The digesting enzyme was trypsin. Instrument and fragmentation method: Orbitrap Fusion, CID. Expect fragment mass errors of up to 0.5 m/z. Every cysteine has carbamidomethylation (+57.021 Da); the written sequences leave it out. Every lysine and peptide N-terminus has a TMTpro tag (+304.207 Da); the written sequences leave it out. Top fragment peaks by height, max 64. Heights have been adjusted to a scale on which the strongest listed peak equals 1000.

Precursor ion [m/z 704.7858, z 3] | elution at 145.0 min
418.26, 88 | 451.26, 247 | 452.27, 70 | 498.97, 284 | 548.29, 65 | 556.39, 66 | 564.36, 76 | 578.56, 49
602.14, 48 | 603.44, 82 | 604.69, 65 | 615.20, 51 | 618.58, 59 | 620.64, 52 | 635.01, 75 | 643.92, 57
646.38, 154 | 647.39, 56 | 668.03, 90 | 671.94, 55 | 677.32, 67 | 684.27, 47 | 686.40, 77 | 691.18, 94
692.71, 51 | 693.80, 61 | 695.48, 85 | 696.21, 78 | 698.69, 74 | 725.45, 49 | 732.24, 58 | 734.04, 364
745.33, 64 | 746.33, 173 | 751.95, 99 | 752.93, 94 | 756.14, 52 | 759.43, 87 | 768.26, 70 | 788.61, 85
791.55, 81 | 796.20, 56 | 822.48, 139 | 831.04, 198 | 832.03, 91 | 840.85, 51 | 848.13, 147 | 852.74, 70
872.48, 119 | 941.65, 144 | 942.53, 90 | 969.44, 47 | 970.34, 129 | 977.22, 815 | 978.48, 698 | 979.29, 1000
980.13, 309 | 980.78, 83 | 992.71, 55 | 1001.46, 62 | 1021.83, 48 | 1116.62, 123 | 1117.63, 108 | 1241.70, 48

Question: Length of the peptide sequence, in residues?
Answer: Length: 10 residues.

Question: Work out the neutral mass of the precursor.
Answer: The expression (m/z − 1.00728) × 3 evaluates to 2111.336 Da.

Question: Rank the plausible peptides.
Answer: LLDLIEDLKK (confidence 99%)

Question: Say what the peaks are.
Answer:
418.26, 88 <b1> | 451.26, 247 <y1> | 452.27, 70 <y1 iso1> | 498.97, 284 <y3^2> | 548.29, 65 <?> | 556.39, 66 <y4^2> | 564.36, 76 <?> | 578.56, 49 <?>
602.14, 48 <?> | 603.44, 82 <?> | 604.69, 65 <?> | 615.20, 51 <?> | 618.58, 59 <?> | 620.64, 52 <?> | 635.01, 75 <?> | 643.92, 57 <?>
646.38, 154 <b3> | 647.39, 56 <b3 iso1> | 668.03, 90 <?> | 671.94, 55 <?> | 677.32, 67 <y6^2> | 684.27, 47 <?> | 686.40, 77 <?> | 691.18, 94 <?>
692.71, 51 <?> | 693.80, 61 <?> | 695.48, 85 <?> | 696.21, 78 <?> | 698.69, 74 <?> | 725.45, 49 <?> | 732.24, 58 <?> | 734.04, 364 <y7^2>
745.33, 64 <?> | 746.33, 173 <?> | 751.95, 99 <?> | 752.93, 94 <?> | 756.14, 52 <?> | 759.43, 87 <b4> | 768.26, 70 <?> | 788.61, 85 <?>
791.55, 81 <y8^2> | 796.20, 56 <?> | 822.48, 139 <b9-H2O^2> | 831.04, 198 <?> | 832.03, 91 <?> | 840.85, 51 <?> | 848.13, 147 <y9^2> | 852.74, 70 <?>
872.48, 119 <b5> | 941.65, 144 <?> | 942.53, 90 <?> | 969.44, 47 <?> | 970.34, 129 <?> | 977.22, 815 <?> | 978.48, 698 <?> | 979.29, 1000 <?>
980.13, 309 <?> | 980.78, 83 <?> | 992.71, 55 <?> | 1001.46, 62 <b6> | 1021.83, 48 <?> | 1116.62, 123 <b7> | 1117.63, 108 <b7 iso1> | 1241.70, 48 <?>